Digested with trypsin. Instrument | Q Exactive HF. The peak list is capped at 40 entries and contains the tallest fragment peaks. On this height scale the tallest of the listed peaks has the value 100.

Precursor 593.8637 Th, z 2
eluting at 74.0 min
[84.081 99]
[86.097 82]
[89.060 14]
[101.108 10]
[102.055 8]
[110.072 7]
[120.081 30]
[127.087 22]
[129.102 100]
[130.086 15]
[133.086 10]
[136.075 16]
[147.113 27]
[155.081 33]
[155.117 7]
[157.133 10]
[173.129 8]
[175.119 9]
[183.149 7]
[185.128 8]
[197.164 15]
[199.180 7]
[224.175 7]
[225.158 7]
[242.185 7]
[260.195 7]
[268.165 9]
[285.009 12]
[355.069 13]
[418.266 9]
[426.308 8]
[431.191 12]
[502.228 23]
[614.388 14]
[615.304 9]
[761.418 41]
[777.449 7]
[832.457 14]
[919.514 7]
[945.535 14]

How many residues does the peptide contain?
The peptide is 11 residues long.

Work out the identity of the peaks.
84.081 [immonium K-NH3], 86.097 [immonium L/I], 101.108 [a1], 102.055 [immonium E], 120.081 [immonium F], 129.102 [y1-H2O], 130.086 [y1-NH3], 147.113 [y1], 224.175 [b2-H2O], 225.158 [b2-NH3], 242.185 [b2], 260.195 [y2], 426.308 [b4], 431.191 [internal PGFE], 502.228 [internal PGFEA], 615.304 [internal PGFEAI], 761.418 [y7], 832.457 [y8], 945.535 [y9]

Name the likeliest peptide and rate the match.
KLLAPGFEAIK (confidence 99%)

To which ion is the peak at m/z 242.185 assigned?
The ion b2 gives the peak at m/z 242.185; it corresponds to the first 2 residues (KL), charge 1+.

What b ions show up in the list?
b2 and b4.

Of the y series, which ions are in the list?
y1, y2, y7, y8 and y9.